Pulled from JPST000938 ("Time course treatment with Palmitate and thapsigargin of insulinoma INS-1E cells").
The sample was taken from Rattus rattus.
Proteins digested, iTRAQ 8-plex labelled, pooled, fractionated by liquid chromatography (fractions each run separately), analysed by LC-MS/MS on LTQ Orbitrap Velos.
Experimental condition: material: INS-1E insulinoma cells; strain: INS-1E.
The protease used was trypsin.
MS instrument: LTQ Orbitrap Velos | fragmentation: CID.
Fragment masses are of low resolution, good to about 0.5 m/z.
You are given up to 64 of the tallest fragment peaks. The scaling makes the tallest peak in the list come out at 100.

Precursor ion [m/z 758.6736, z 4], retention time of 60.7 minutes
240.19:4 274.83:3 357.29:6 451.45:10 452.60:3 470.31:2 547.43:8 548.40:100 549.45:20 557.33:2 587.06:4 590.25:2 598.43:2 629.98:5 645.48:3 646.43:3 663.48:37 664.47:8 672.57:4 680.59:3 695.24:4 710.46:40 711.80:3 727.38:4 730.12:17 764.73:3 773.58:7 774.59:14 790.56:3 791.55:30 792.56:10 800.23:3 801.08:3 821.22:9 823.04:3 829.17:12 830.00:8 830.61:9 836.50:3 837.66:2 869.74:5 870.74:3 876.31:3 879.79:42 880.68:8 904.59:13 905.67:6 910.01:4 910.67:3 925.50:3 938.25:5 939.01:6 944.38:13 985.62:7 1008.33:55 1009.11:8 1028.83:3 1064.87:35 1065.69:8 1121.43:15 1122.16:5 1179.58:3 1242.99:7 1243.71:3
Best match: [+304.2054]-IGDYVQQHGGVSLVEQLLQDPK[+304.2054]
Posterior probability: 99%
Precursor mass error: +1.8 ppm
Matched intensity: 66%
Measured neutral mass: 3030.665 Da
Residues whose order the peaks leave open: I1-G10, S12-V14
Peak labels: {"y1": 451.45, "y2": 548.40, "y2++": 274.83, "y3": 663.48, "y4": 791.55, "y5": 904.59, "b10++": 680.59, "b11++": 730.12, "b14++": 879.79, "b15++": 944.38, "b16++": 1008.33, "b17++": 1064.87, "b18++": 1121.43, "y3-H2O": 645.48, "y4-NH3": 774.59, "b13-H2O++": 821.22, "y1 13C": 452.60, "y2 13C": 549.45, "y3 13C": 664.47, "y4 13C": 792.56, "y5 13C": 905.67}